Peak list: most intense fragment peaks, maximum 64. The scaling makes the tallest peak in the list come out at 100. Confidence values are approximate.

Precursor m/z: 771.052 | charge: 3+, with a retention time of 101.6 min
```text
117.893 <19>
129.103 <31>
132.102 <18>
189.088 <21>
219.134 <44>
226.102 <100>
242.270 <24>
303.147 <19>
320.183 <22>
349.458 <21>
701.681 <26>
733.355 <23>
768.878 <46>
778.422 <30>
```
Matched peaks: {"132.102": "y1", "219.134": "y2", "320.183": "y3", "303.147": "b2", "778.422": "b6", "733.355": "b12++", "768.878": "b13++", "189.088": "int TS"}
Possible identities:
  MK[+43.0058]YKAISEELDNALNDITSL (25%)
  [+43.0058]-MKYKAISEELDNALNDITSL (5%)
  something else (70%)

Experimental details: Organisms in this study: Anolis carolinensis and Pogona vitticeps. Tissue lysed in urea/thiourea/CHAPSO/DTT at 70 °C, homogenized, reduced, alkylated, SP3 bead cleanup, trypsin/LysC digestion, SPE; nano-LC Ultimate 3000 with Orbitrap Exploris 480 and FAIMS. Sample conditions: material: back skin. The enzyme used for digestion was trypsin. These are HCD spectra acquired on Orbitrap Exploris 480.